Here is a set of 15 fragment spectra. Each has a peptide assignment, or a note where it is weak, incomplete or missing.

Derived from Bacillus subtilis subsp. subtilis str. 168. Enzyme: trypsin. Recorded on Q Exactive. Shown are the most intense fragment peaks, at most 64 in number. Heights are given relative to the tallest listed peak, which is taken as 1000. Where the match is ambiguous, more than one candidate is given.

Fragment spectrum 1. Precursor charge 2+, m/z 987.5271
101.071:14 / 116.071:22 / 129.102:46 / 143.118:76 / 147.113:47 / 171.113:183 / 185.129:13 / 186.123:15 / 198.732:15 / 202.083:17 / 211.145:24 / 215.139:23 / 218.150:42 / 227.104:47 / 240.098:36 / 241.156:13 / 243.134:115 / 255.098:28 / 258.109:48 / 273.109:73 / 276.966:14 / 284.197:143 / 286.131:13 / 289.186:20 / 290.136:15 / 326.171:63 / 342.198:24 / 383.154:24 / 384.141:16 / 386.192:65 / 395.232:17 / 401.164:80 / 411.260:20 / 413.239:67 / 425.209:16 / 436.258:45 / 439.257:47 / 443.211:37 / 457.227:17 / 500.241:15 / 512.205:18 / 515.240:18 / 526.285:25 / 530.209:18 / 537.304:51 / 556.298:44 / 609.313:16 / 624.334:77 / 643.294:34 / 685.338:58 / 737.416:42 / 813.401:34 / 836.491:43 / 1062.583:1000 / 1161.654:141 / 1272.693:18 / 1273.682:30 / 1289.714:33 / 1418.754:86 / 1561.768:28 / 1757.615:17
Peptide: AVLEE(me)EQVPEVLSTFAAK, probability 0.90
Backbone bonds with an ion: 15 of 17; From protein: Glutamate--tRNA ligase (gltX, P22250); Neutral mass: 1973.040 Da; Order not shown by the fragments: A1-V2, P9-E10
Peak assignments:
y1 147.11
y2 218.15
y3 289.19
y4 436.26
y5 537.30
y6 624.33
y7 737.42
y8 836.49
y10 1062.58
y11 1161.65
y12 1289.71
y13 1418.75
b2 171.11
b3 284.20
b4 413.24
b5 556.30
b6 685.34
b7 813.40
y1-H2O 129.10
y12-NH3 1272.69
b4-H2O 395.23
a2 143.12
internal-LE-CO 215.14
internal-PE 227.10
internal-EQ-H2O 240.10
internal-LE 243.13
internal-EE(me)-H2O 255.10
internal-EQ 258.11
internal-EE(me) 273.11
internal-VPE 326.17
internal-E(me)EQ-H2O 383.15
internal-LEE(me) 386.19
internal-E(me)EQ 401.16
internal-PEVL 439.26
internal-PEVLS 526.29
internal-EE(me)EQ 530.21
immonium Q 101.07

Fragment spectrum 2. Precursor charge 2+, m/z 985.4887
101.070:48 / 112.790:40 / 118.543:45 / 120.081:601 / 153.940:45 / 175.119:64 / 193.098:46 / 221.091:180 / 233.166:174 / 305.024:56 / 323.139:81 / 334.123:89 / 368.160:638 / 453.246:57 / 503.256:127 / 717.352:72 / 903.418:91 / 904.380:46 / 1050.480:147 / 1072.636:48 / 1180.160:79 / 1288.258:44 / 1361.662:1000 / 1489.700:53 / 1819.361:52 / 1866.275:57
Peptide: GYFIQPTIFADVDE(me)NAR, probability 0.85
Backbone bonds with an ion: 9 of 16; From protein: 1-pyrroline-5-carboxylate dehydrogenase (rocA, P39634); Neutral mass: 1968.963 Da; Order not shown by the fragments: G1-Y2, P6-I8, A10-D11, V12-D13, E14-A16
Peak assignments:
y1 175.12
y4 503.26
y6 717.35
y8 903.42
y9 1050.48
y12 1361.66
y13 1489.70
b2 221.09
b3 368.16
a2 193.10
immonium Q 101.07
immonium F 120.08

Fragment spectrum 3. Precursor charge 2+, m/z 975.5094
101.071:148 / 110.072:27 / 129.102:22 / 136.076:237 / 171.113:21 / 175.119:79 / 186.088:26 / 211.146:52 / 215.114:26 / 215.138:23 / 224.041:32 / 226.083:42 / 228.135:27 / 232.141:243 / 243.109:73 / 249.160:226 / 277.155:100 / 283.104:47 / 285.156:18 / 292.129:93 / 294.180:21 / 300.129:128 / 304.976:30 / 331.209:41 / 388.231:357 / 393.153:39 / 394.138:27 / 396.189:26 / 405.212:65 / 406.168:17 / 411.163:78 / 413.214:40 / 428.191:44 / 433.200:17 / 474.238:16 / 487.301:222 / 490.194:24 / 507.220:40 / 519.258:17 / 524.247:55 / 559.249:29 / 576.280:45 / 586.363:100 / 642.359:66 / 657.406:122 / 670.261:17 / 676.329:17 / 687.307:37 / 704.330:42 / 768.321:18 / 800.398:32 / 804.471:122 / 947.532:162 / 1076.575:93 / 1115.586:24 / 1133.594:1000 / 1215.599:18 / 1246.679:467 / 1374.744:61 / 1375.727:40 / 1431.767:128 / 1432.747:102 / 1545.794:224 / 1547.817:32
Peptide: LYQNGQIGEE(me)FAVVGVGR, probability 0.90
Backbone bonds with an ion: 16 of 17; From protein: Glucose-6-phosphate 1-dehydrogenase (zwf, P54547); Neutral mass: 1949.004 Da; Order not shown by the fragments: L1-Y2
Peak assignments:
y1 175.12
y2 232.14
y3 331.21
y4 388.23
y5 487.30
y6 586.36
y7 657.41
y8 804.47
y9 947.53
y10 1076.58
y11 1133.59
y12 1246.68
y13 1374.74
y14 1431.77
y15 1545.79
b2 277.16
b3 405.21
b4 519.26
b5 576.28
b6 704.33
y2-NH3 215.11
y11-H2O 1115.59
b5-NH3 559.25
b6-NH3 687.31
b7-NH3 800.40
a2 249.16
internal-IG 171.11
internal-GQ 186.09
internal-QN 243.11
internal-YQ 292.13
internal-QNG 300.13
internal-NGQI 413.21
internal-QNGQ 428.19
immonium Q 101.07
immonium Y 136.08

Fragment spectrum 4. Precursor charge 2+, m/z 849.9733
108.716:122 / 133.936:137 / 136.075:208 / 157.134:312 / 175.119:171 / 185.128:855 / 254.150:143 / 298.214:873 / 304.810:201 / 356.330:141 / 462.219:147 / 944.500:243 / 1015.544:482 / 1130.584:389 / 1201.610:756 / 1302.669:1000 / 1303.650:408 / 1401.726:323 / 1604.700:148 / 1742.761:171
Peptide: ALIVTADANE(me)AVALSAR, probability 0.80
Neutral mass: 1697.932 Da
Peak assignments:
y1 175.12
y9 944.50
y10 1015.54
y11 1130.58
y12 1201.61
y13 1302.67
y14 1401.73
b2 185.13
b3 298.21
a2 157.13

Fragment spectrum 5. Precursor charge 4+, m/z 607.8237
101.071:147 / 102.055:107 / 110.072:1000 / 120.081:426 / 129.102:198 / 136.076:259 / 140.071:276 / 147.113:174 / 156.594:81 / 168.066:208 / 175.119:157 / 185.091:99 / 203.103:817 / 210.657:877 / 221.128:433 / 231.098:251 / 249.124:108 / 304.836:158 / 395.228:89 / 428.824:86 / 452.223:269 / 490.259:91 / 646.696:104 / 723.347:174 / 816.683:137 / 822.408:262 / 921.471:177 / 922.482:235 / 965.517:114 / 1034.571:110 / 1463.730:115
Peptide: TEAGDHLLIAVHHLVVDGVSW(kyn)R, probability 0.40
Neutral mass: 2427.266 Da
Peak assignments:
y1 175.12
y3 452.22
y6 723.35
y7 822.41
y8 921.47
y9 1034.57
b2 231.10
a2 203.10
immonium E 102.06
immonium H 110.07

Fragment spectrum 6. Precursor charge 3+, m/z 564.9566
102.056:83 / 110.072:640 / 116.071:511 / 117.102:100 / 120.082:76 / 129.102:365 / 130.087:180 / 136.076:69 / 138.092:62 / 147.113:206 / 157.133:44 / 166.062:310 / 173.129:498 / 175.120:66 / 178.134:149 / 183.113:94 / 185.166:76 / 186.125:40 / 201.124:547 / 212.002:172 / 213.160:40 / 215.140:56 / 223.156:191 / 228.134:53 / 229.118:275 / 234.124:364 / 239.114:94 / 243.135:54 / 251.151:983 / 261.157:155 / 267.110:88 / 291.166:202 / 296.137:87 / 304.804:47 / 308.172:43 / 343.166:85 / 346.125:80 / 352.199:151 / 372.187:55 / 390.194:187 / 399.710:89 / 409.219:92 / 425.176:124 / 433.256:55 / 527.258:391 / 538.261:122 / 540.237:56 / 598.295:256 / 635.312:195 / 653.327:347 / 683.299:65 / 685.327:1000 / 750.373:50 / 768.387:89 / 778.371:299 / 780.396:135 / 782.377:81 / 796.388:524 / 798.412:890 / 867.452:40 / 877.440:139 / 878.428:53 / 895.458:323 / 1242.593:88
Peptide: LHTVSDE(me)VLSAHEGGK, probability 0.90
Backbone bonds with an ion: 12 of 15; From protein: NAD-dependent malic enzyme 1 (mleA, P54572); Neutral mass: 1691.848 Da; Order not shown by the fragments: L1-H2, S5-D6
Peak assignments:
y1 147.11
y3 261.16
y4 390.19
y5 527.26
y6 598.30
y7 685.33
y7++ 343.17
y8 798.41
y8++ 399.71
y12 1242.59
b2 251.15
b3 352.20
b6 653.33
b7 796.39
b8 895.46
y1-H2O 129.10
y1-NH3 130.09
y2-H2O 186.13
y4-H2O 372.19
y8-H2O 780.40
b4-H2O 433.26
b6-H2O 635.31
b7-H2O 778.37
b8-H2O 877.44
a2 223.16
a7 768.39
internal-TV-CO 173.13
internal-TV-H2O 183.11
internal-VL-CO 185.17
internal-TV 201.12
internal-VL 213.16
internal-E(me)V-CO 215.14
internal-HT 239.11
internal-E(me)V 243.14
internal-HE 267.11
internal-SAH 296.14
internal-SDE(me) 346.13
internal-LSAH 409.22
internal-SAHE 425.18
immonium E 102.06
immonium H 110.07

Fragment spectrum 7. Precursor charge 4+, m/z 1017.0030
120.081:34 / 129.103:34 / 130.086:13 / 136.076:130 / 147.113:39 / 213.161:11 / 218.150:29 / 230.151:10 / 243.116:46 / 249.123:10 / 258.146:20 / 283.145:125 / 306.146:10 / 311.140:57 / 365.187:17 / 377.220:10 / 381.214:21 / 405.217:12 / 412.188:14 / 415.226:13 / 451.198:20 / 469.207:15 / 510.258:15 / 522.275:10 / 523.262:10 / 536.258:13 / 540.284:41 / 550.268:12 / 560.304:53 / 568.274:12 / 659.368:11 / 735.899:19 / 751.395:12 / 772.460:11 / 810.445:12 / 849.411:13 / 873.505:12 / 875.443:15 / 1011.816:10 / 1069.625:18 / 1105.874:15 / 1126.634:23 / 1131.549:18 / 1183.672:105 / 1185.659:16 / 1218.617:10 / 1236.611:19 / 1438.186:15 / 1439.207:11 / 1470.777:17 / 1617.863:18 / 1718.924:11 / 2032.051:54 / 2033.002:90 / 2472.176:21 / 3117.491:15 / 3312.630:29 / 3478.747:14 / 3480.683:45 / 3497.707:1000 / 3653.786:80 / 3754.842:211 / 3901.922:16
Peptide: YFTGVPSPVKRPE(me)DTDMVIFRENTEDIYAGIEYAK, probability 0.05; YFTGVPSPVKRPEDTDMVIFRE(me)NTEDIYAGIEYAK, probability 0.05; YFTGVPSPVKRPEDTDMVIFRENTE(me)DIYAGIEYAK, probability 0.05; YFTGVPSPVKR(me)PEDTDMVIFRENTEDIYAGIEYAK, probability 0.05
Neutral mass: 4063.983 Da
Peak assignments (first sequence):
y1 147.11
y2 218.15
y3 381.21
y4 510.26
y7 751.40
y19++ 1131.55
y26 3117.49
y30 3497.71
y32 3653.79
y32+++ 1218.62
y33 3754.84
y34 3901.92
b2 311.14
b3 412.19
b4 469.21
b5 568.27
b8 849.41
y1-H2O 129.10
y1-NH3 130.09
y30-NH3 3480.68
b4-H2O 451.20
b5-H2O 550.27
a2 283.15
a5 540.28
parent++ 2033.00
internal-VI 213.16
internal-FT 249.12
internal-TGV 258.15
internal-FTG 306.15
immonium F 120.08
immonium Y 136.08

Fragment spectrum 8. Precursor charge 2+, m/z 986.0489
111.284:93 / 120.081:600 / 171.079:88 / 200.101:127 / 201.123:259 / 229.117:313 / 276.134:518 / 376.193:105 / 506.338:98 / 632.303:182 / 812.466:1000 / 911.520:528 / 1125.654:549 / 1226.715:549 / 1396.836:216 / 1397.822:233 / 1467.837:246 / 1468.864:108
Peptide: DLFQAGLTTIVPIIGGGE(me)R, probability 0.75; DLFQAGLTTIVPIIGGGER(me), probability 0.05
Neutral mass: 1970.083 Da
Peak assignments (first sequence):
y8 812.47
y9 911.52
y11 1125.65
y12 1226.72
y14 1396.84
y15 1467.84
b2 229.12
b3 376.19
b6 632.30
a2 201.12
internal-QA 200.10
internal-FQ 276.13
immonium F 120.08

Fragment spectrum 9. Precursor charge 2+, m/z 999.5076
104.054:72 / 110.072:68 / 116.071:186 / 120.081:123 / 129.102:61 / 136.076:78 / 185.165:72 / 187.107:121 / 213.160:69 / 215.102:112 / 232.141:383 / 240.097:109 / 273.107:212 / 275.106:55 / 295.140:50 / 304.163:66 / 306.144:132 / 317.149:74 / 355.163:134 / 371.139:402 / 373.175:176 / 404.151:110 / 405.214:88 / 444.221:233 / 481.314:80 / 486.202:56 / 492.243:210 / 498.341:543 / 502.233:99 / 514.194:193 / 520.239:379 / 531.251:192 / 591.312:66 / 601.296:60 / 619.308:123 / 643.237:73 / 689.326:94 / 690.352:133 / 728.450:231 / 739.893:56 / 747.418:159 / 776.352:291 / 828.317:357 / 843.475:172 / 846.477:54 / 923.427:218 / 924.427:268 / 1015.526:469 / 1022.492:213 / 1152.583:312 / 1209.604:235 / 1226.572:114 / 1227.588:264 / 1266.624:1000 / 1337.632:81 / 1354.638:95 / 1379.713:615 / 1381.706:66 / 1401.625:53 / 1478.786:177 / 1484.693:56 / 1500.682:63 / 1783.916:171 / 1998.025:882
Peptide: DVTGFVLGGHGDDMVPLVR(me), probability 0.85
Backbone bonds with an ion: 12 of 18; From protein: Malate dehydrogenase (mdh, P49814); Neutral mass: 1997.001 Da; Order not shown by the fragments: D1-V2, T3-G4, G11-D12, P16-R19
Peak assignments:
y4 498.34
y6 728.45
y7 843.48
y9 1015.53
y10 1152.58
y11 1209.60
y12 1266.62
y13 1379.71
y13++ 690.35
y14 1478.79
y14++ 739.89
y17 1783.92
b2 215.10
b4 373.18
b5 520.24
b6 619.31
b10++ 492.24
b14 1401.63
b15 1500.68
y4-NH3 481.31
b4-H2O 355.16
b5-H2O 502.23
b6-H2O 601.30
b11-H2O 1022.49
a2 187.11
a6 591.31
internal-VL-CO 185.17
internal-VL 213.16
internal-GFV 304.16
internal-TGF 306.14
internal-VTGF 405.21
immonium M 104.05
immonium H 110.07
immonium F 120.08

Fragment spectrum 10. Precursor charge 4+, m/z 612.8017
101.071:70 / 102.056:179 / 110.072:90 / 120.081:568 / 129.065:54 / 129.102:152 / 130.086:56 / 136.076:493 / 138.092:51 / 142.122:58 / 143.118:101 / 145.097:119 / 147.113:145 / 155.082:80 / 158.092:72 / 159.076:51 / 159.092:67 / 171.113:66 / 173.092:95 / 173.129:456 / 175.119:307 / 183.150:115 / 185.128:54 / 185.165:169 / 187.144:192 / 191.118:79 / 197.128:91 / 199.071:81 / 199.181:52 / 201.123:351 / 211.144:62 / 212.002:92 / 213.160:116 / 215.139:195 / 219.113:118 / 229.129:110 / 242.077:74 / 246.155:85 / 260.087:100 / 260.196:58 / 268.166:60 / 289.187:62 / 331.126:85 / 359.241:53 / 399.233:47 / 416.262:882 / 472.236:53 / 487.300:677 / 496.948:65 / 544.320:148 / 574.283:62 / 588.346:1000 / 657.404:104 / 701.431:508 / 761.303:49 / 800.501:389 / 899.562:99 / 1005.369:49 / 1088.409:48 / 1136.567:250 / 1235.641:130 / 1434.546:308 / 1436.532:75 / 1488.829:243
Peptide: ITGTSNYEDTAGSDIVVITAGIAR + an aluminium ion in place of three protons (+23.958 Da) (site open), probability 0.90
From protein: Malate dehydrogenase (mdh, P49814); Neutral mass: 2447.178 Da
Peak assignments:
y1 175.12
y2 246.16
y3 359.24
y4 416.26
y5 487.30
y6 588.35
y7 701.43
y8 800.50
y9 899.56
b2 215.14
b6 574.28
b9 1005.37
b14 1436.53
y1-NH3 158.09
y2-NH3 229.13
y4-NH3 399.23
b2-H2O 197.13
b10-H2O 1088.41
a2 187.14
internal-AG-CO 101.07
internal-AG 129.07
internal-GI-CO 143.12
internal-TA-CO 145.10
internal-TA-H2O 155.08
internal-TG 159.08
internal-GI 171.11
internal-TA 173.09
internal-IA 185.13
internal-IV-CO 185.17
internal-IV 213.16
internal-GSD-H2O 242.08
internal-GSD 260.09
internal-AGSD 331.13
immonium Y 136.08

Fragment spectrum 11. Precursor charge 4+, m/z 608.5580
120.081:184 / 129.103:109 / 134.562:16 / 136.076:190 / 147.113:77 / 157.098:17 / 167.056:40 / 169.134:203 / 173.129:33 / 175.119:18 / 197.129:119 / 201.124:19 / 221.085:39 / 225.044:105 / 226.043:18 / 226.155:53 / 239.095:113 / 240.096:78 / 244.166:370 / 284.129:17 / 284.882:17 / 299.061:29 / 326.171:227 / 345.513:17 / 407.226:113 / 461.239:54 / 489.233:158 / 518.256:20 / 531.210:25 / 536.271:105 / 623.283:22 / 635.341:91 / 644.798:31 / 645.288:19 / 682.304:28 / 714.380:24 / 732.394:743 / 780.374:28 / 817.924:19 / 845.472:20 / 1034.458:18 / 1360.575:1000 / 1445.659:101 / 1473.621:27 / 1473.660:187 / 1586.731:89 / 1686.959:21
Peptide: FGVEALYQDALDILLPVEYPK with a calcium ion in place of two protons (+37.947 Da) (unlocalised), probability 0.40
Neutral mass: 2430.203 Da
Peak assignments:
y1 147.11
y2 244.17
y3 407.23
y4 536.27
y5 635.34
y6 732.39
y7 845.47
b12 1360.58
b13 1473.66
b14 1586.73
y1-H2O 129.10
y2-H2O 226.16
y4-H2O 518.26
y6-H2O 714.38
a13 1445.66
internal-GV 157.10
internal-PV-CO 169.13
internal-PV 197.13
internal-PVE 326.17
internal-PVEY 489.23
immonium F 120.08
immonium Y 136.08

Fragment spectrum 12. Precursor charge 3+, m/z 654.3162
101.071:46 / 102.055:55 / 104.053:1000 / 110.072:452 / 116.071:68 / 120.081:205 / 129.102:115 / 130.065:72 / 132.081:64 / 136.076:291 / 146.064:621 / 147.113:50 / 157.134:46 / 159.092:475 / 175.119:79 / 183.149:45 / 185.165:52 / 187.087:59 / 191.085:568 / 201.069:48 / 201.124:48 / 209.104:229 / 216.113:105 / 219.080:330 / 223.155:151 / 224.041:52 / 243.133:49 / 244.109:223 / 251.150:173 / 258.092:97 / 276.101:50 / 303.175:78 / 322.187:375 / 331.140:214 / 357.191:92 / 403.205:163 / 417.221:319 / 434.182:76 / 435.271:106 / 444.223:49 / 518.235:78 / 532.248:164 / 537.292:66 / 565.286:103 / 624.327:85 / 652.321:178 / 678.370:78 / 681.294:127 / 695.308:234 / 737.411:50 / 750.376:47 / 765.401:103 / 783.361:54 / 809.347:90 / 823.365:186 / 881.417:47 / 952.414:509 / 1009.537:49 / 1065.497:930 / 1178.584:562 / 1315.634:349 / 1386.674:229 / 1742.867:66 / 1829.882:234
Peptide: MSGWLAHILEQYD(me)NNR, probability 0.80; MSGWLAHILE(me)QYDNNR, probability 0.05
From protein: Citrate synthase 2 (citZ, P39120); Neutral mass: 1959.927 Da
Peak assignments (first sequence):
y1 175.12
y3 403.21
y4 532.25
y5 695.31
y6 823.37
y7 952.41
y8 1065.50
y9 1178.58
y10 1315.63
y11 1386.67
y12++ 750.38
y14 1742.87
y15 1829.88
b2 219.08
b3 276.10
b7 783.36
b9 1009.54
b2-H2O 201.07
b3-H2O 258.09
a2 191.09
internal-AH 209.10
internal-GW-CO 216.11
internal-HI-CO 223.16
internal-LE 243.13
internal-GW 244.11
internal-HI 251.15
internal-LAH 322.19
internal-SGW 331.14
internal-GWL 357.19
internal-LAHI 435.27
internal-SGWL 444.22
immonium Q 101.07
immonium E 102.06
immonium M 104.05
immonium H 110.07
immonium Y 136.08
immonium W 159.09

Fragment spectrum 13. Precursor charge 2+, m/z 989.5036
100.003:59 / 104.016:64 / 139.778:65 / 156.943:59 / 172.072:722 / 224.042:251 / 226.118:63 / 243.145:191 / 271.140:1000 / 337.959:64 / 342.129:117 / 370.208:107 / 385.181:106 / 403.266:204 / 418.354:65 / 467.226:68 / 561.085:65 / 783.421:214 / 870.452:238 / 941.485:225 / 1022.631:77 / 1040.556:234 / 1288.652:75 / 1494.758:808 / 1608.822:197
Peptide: GNVVNPDEIVASHGADTLR(me), probability 0.75; GNVVNPDEIVASHGAD(me)TLR, probability 0.10
From protein: Leucine--tRNA ligase (leuS, P36430); Neutral mass: 1976.993 Da
Peak assignments (first sequence):
y3 403.27
y7 783.42
y8 870.45
y9 941.49
y10 1040.56
y14 1494.76
y15 1608.82
b2 172.07
b3 271.14
b4 370.21
b5-NH3 467.23
a3 243.15
internal-PDE 342.13

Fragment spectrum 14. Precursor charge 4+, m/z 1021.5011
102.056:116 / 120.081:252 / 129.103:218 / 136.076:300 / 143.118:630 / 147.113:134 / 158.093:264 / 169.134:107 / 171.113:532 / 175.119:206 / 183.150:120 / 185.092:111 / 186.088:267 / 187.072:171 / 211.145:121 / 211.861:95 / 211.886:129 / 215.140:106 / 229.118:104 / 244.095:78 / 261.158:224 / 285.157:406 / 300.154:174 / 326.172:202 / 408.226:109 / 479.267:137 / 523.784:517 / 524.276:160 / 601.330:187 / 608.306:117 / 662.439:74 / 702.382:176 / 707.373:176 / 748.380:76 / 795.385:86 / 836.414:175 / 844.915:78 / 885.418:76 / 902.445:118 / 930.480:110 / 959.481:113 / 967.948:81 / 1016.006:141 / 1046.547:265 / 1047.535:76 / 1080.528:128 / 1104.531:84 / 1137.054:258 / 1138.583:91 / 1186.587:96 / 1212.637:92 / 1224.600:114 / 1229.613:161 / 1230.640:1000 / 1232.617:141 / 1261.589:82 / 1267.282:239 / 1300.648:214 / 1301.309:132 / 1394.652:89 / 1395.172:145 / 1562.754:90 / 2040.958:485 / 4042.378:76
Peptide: NAVENGEFVVHVSDEAIIEDINETAASLRPDESE(me)LTR, probability 0.25; NAVENGEFVVHVSDEAIIEDINETAASLRPDE(me)SELTR, probability 0.10
Neutral mass: 4081.975 Da
Peak assignments (first sequence):
y1 175.12
y6 748.38
y18++ 1016.01
y19++ 1080.53
b2 186.09
b3 285.16
y5-H2O 601.33
y15-NH3++ 836.41
a2 158.09
internal-AVE 300.15
immonium E 102.06
immonium F 120.08

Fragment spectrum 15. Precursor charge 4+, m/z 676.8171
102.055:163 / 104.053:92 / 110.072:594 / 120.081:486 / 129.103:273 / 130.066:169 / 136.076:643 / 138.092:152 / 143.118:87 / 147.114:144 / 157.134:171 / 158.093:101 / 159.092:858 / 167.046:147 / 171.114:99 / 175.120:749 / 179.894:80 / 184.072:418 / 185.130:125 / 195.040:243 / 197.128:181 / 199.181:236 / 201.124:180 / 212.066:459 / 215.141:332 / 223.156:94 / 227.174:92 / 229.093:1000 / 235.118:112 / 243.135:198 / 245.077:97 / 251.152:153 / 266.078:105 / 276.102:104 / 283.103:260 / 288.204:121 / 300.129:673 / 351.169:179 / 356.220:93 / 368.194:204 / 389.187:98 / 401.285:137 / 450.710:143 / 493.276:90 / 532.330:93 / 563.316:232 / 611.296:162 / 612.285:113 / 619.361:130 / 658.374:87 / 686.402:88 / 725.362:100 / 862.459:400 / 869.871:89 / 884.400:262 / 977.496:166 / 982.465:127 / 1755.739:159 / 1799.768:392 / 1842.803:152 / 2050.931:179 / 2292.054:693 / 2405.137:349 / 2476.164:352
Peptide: NNAILELHPGAGGTESQDWGSMLLR + a calcium ion in place of two protons (+37.947 Da) (site open), probability 0.40
Neutral mass: 2703.239 Da
Peak assignments:
y1 175.12
y2 288.20
y3 401.29
y4 532.33
y5 619.36
y7 862.46
y8 977.50
y17 1799.77
y21 2292.05
y22 2405.14
y23 2476.16
b2 229.09
b3 300.13
b18 1842.80
y1-NH3 158.09
y6-H2O 658.37
b2-NH3 212.07
b3-NH3 283.10
internal-AI-CO 157.13
internal-AI 185.13
internal-IL-CO 199.18
internal-LE-CO 215.14
internal-LH-CO 223.16
internal-IL 227.17
internal-HP 235.12
internal-LE 243.14
internal-LH 251.15
internal-GSM 276.10
internal-ILE 356.22
internal-GSML 389.19
internal-LELH 493.28
immonium E 102.06
immonium M 104.05
immonium H 110.07
immonium W 159.09